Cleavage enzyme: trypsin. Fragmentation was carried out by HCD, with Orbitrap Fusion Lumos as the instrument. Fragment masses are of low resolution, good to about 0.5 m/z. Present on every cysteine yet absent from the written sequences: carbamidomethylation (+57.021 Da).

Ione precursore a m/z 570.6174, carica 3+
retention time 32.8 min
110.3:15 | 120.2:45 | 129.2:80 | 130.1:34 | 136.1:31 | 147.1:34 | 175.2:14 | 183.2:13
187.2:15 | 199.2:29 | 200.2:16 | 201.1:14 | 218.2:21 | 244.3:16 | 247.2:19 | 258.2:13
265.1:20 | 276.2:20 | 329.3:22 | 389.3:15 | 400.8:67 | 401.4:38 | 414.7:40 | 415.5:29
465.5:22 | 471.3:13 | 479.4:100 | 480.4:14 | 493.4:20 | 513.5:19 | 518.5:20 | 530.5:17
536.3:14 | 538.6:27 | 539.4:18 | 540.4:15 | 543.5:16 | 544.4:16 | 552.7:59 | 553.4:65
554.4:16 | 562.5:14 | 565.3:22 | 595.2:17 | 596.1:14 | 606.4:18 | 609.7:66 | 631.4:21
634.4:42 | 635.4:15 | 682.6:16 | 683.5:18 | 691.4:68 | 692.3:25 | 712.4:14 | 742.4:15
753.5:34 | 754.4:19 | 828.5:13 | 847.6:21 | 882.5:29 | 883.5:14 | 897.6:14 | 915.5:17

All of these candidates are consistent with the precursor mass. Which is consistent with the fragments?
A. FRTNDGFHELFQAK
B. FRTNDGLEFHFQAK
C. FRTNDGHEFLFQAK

Choice C (FRTNDGHEFLFQAK). Matches among the b and y ions: 12 for A, 12 for B and 17 for C.

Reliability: 0.99
Marked peaks:
120.2,F immonium
129.2,y1-H2O
147.1,y1
218.2,y2
247.2,y4++
276.2,a2
329.3,y3-NH3
414.7,b7++
479.4,b8++
493.4,y4
552.7,b9++
606.4,y5
609.7,b10++
634.4,b5
635.4,b5 iso1
691.4,b6
692.3,b6 iso1
753.5,y6
754.4,y6 iso1
828.5,b7
882.5,y7
883.5,y7 iso1